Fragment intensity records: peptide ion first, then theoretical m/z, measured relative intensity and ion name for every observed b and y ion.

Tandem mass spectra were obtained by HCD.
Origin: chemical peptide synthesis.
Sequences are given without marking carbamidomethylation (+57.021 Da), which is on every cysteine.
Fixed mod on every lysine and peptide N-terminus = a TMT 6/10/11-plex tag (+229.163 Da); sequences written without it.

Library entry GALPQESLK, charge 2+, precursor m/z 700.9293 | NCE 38
287.192:20 b1
358.229:100 b2
376.276:39 y1
465.777:4 y6^2
471.313:71 b3
489.360:9 y2
568.366:1 b4
576.392:15 y3
696.424:4 b5
705.434:7 y4
825.467:5 b6
833.493:3 y5
912.499:4 b7
930.546:31 y6
1025.583:2 b8
1043.630:3 y7

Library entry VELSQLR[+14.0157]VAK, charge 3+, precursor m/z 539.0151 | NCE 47
329.239:42 b1
358.753:1 y4^2
376.276:57 y1
415.295:3 y5^2
447.313:99 y2
458.281:100 b2
479.324:2 y6^2
522.840:5 y7^2
535.332:5 b7^2
546.381:67 y3
571.365:56 b3
579.382:8 y8^2
584.866:2 b8^2
620.385:2 b9^2
643.903:11 y9^2
658.397:42 b4
786.456:37 b5
899.540:11 b6
1044.673:2 y7
1157.757:2 y8

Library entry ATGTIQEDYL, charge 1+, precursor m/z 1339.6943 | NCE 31
301.207:33 b1
402.255:33 b2
459.276:23 b3
560.324:69 b4
673.408:64 b5
801.467:45 b6
930.509:37 b7
1045.536:100 b8
1208.600:27 b9

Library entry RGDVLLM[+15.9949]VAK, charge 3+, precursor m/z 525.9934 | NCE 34
273.694:3 y3^2
279.664:60 b3^2
329.198:17 b4^2
347.212:6 y4^2
376.276:37 y1
385.740:51 b5^2
442.282:80 b6^2
443.293:6 b2
447.313:100 y2
515.799:86 b7^2
546.381:57 y3
558.320:6 b3
565.334:14 b8^2
600.852:6 b9^2
657.388:6 b4
693.417:14 y4
770.472:17 b5
883.556:9 b6